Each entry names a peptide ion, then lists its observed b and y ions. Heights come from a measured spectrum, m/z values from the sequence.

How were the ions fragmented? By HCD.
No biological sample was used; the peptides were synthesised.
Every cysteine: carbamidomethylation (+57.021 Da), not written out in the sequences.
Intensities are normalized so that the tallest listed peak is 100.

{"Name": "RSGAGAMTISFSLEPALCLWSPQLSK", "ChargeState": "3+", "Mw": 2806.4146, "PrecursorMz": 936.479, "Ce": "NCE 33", "peakList": [[147.113,10,"y(1)"],[234.145,25,"y(2)"],[244.140,3,"b(2)"],[347.229,20,"y(3)"],[366.677,10,"b(8)++"],[423.219,4,"b(9)++"],[466.735,17,"b(10)++"],[475.287,5,"y(4)"],[500.258,12,"b(6)"],[540.269,4,"b(11)++"],[572.340,98,"y(5)"],[583.785,11,"b(12)++"],[631.298,25,"b(7)"],[640.327,3,"b(13)++"],[659.372,75,"y(6)"],[700.374,28,"y(12)++"],[704.848,7,"b(14)++"],[732.346,35,"b(8)"],[753.375,3,"b(15)++"],[788.893,3,"b(16)++"],[845.430,100,"b(9)"],[845.435,100,"b(17)++"],[845.452,100,"y(7)"],[932.462,28,"b(10)"],[958.536,25,"y(8)"],[1079.530,20,"b(11)"],[1118.548,34,"b(21)++"],[1118.566,34,"y(9)"],[1166.562,28,"b(12)"],[1231.650,16,"y(10)"],[1279.646,16,"b(13)"],[1302.688,5,"y(11)"],[1399.740,70,"y(12)"],[1408.689,76,"b(14)"],[1528.783,8,"y(13)"],[1689.863,3,"b(17)"]]}

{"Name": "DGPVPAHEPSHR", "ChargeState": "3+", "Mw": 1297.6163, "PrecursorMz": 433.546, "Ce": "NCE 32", "peakList": [[173.056,7,"b(2)"],[175.119,12,"y(1)"],[248.635,4,"y(4)++"],[270.108,8,"b(3)"],[312.178,2,"y(2)"],[369.177,1,"b(4)"],[381.686,54,"y(6)++"],[399.210,3,"y(3)"],[417.204,18,"y(7)++"],[465.731,100,"y(8)++"],[466.230,43,"b(5)"],[496.263,71,"y(4)"],[515.265,13,"y(9)++"],[563.791,1,"y(10)++"],[592.302,1,"y(11)++"],[625.305,23,"y(5)"],[762.364,10,"y(6)"],[833.401,6,"y(7)"],[930.454,8,"y(8)"]]}

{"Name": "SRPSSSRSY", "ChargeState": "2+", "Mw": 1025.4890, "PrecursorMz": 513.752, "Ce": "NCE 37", "peakList": [[182.081,10,"y(1)"],[244.140,29,"b(2)"],[269.113,10,"y(2)"],[379.699,17,"b(7)++"],[392.185,28,"y(7)++"],[515.257,10,"b(5)"],[599.278,5,"y(5)"],[602.289,8,"b(6)"],[686.310,14,"y(6)"],[783.363,100,"y(7)"]]}

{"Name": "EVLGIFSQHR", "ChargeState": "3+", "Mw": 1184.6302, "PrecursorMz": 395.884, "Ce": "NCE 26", "peakList": [[156.593,1,"y(2)++"],[175.119,5,"y(1)"],[220.622,1,"y(3)++"],[229.118,6,"b(2)"],[264.138,4,"y(4)++"],[312.178,7,"y(2)"],[337.672,52,"y(5)++"],[394.214,17,"y(6)++"],[399.224,1,"b(4)"],[422.725,100,"y(7)++"],[440.236,8,"y(3)"],[479.267,44,"y(8)++"],[527.268,34,"y(4)"],[528.801,1,"y(9)++"],[674.337,50,"y(5)"],[787.421,2,"y(6)"],[844.442,6,"y(7)"]]}